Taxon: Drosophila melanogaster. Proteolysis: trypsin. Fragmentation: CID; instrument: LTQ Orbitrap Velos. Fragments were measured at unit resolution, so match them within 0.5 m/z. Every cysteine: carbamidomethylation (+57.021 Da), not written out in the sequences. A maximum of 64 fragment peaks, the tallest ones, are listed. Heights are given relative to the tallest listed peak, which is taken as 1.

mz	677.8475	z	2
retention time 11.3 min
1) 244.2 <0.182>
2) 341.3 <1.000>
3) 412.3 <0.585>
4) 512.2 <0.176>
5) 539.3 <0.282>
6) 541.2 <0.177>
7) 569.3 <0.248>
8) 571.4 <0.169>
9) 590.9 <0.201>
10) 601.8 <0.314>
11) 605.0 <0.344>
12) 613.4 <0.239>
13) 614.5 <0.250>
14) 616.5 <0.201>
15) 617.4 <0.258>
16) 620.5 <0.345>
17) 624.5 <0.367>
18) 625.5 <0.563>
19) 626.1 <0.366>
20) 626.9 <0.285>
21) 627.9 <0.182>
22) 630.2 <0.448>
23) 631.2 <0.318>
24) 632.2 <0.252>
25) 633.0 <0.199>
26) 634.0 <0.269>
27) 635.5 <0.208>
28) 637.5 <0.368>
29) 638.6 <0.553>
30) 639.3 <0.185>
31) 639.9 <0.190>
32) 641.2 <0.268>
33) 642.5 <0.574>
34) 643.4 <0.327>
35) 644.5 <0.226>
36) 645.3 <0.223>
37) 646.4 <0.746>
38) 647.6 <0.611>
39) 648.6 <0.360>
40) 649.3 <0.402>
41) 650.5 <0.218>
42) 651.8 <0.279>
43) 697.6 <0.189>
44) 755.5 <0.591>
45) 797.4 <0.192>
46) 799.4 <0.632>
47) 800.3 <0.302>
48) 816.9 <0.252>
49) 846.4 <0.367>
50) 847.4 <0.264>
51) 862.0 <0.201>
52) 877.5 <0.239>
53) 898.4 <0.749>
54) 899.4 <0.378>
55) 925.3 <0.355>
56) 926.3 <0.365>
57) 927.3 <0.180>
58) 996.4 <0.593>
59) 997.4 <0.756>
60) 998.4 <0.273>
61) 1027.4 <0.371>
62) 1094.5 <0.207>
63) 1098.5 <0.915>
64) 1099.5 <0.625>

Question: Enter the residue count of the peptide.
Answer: It contains 12 residues.

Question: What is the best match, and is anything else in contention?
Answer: QKAEVEEEAPPK (confidence 99%)

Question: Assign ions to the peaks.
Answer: {"y2": 244.2, "y3": 341.3, "y4": 412.3, "y5": 541.2, "y7": 799.4, "y8": 898.4, "y9": 1027.4, "y10": 1098.5, "b5-NH3": 539.3, "b7-NH3": 797.4, "b9-H2O": 996.4, "b10-NH3": 1094.5, "b11(2+) or y11-H2O(2+)": 605.0, "y7 isotope": 800.3, "y8 isotope": 899.4, "y10 isotope": 1099.5}

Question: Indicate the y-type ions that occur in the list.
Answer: y2, y3, y4, y5, y7, y8, y9 and y10.

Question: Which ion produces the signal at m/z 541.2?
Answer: The identity of the m/z 541.2 peak is y5: the last 5 residues (EAPPK), charge 1+.

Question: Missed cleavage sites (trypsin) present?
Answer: The chain stayed uncut after K2, which makes 1.

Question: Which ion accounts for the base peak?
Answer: The signal at m/z 341.3 corresponds to y3, namely the last 3 residues (PPK), charge 1+.